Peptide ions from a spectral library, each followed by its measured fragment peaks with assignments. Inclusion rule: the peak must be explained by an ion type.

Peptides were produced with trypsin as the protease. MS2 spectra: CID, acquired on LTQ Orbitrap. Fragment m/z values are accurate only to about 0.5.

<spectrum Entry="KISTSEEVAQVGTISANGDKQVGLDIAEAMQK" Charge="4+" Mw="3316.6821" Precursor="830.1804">
<mzs>905.19 767.70 971.86 1072.78 677.33 948.15 881.38 1015.54 843.74 805.36 1264.84 1122.26 606.28 748.58 1150.78 477.30 406.25 678.39 790.43 1009.01 1075.53 1207.13 607.34 660.36 659.33 589.34 722.31 1076.48</mzs>
<intensities>100 94 92 63 60 50 49 49 48 44 44 44 43 37 37 19 19 17 15 14 13 13 9 8 7 6 6 5</intensities>
<label>"b27+++" "b23+++" "b29+++" "b21++" "y6" "b28+++" "b26+++" "b30+++" "b25+++" "b24+++" "b25++" "b22++" "y5" "b22+++" "b23++" "y4" "y3" "y6 M+1" "y7" "b20++" "y10" "b24++" "y5 M+1" "y6-NH3" "y6-H2O" "y5-NH3" "b14++" "y10 M+1"</label>
</spectrum>
Certainty: almost certain, 99%

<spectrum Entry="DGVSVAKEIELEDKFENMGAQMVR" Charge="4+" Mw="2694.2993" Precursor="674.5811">
<mzs>952.71 661.36 808.45 533.35 698.27 721.93 895.64 662.33 841.33 405.25 635.60 1017.94 1046.53 899.21 604.33 571.47 746.95 777.82 713.55 831.11 534.35 274.12 1082.26 834.35 396.83 514.89 792.32 267.17 605.48</mzs>
<intensities>100 56 44 33 22 21 19 18 17 17 16 14 13 12 11 10 10 9 7 6 6 6 6 5 4 4 3 3 3</intensities>
<label>"b17++" "y6" "b22+++" "y4" "b19+++" "b20+++" "b16++" "y6 M+1" "b23+++" "y3" "b17+++ or b12++" "b18++" "b19++" "y15++" "y5" "b11++" "y19+++" "y13++" "y12++" "b15++" "y4 M+1" "y2" "b20++" "y14++" "y7++" "b10++" "y7" "y4++" "y5 M+1"</label>
</spectrum>
Certainty: almost certain, 99%